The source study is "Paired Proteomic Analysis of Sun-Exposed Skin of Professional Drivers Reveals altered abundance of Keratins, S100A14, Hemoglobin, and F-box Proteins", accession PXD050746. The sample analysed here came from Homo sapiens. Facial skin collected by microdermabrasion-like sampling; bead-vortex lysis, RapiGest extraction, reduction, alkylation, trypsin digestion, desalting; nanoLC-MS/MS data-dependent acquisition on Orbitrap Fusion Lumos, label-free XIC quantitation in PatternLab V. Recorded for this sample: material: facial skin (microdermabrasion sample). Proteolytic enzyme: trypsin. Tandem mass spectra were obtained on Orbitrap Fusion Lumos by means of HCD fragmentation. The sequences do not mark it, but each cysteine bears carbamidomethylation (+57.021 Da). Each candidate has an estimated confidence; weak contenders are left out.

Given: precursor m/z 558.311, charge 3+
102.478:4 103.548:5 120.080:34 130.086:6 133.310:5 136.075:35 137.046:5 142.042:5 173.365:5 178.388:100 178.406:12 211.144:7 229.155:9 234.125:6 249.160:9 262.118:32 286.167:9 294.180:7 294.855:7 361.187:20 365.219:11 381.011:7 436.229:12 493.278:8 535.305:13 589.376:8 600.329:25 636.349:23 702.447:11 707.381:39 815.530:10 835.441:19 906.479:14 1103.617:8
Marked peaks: y3 +NFR (436.23), y5 +TV (636.35), y6 +A (707.38), y7 +Q (835.44), y8 +A (906.48), y11^2+ +PPV (600.33), b2 +FN (262.12), b3 +V (361.19), a2 (234.13), internal-IP (211.14), internal-PPV (294.18), internal-PPVA (365.22), internal-PPVAQ (493.28), immonium F (120.08)
Putative peptide: FNVIPPVAQATVNFR (prob. 0.99)
Calculated mass: 1671.9097 Da
Matched intensity: 49%
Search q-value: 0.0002
Protein's organism: Homo sapiens